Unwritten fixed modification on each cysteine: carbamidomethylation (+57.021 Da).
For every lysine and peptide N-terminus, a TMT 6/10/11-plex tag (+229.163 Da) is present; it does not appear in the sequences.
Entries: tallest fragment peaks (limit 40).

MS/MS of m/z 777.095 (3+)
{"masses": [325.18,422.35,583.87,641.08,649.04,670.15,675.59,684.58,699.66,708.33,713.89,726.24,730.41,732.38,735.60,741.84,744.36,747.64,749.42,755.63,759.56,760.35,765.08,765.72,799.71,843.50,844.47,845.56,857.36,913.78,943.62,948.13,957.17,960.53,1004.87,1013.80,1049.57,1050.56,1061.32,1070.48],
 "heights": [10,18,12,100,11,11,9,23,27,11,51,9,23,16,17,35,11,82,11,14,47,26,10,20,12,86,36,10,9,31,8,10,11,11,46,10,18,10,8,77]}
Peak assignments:
m/z 641.08: b11 2+
m/z 675.59: b12-H2O 2+
m/z 684.58: b12 2+
m/z 730.41: b6
m/z 732.38: y7
m/z 799.71: b14 2+
m/z 843.50: b7
m/z 844.47: b7 isotope
m/z 857.36: b15 2+
m/z 913.78: b16 2+
m/z 948.13: b17-H2O 2+
m/z 957.17: b17 2+
m/z 1004.87: b18-H2O 2+
m/z 1013.80: b18 2+
m/z 1049.57: y10
m/z 1050.56: y10 isotope
m/z 1061.32: b19-H2O 2+
m/z 1070.48: b19 2+
Sequence: VGSAADIPINISETDLSLLTA
Estimated probability: 0.60
Precursor neutral mass: 2328.263 Da

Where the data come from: This sample is of Homo sapiens origin. Recorded for this sample: fraction: 5. Digestion protease: trypsin. The fragmentation method was CID, and the measurements were made on Orbitrap Fusion Lumos. Expect fragment mass errors of up to 0.5 m/z.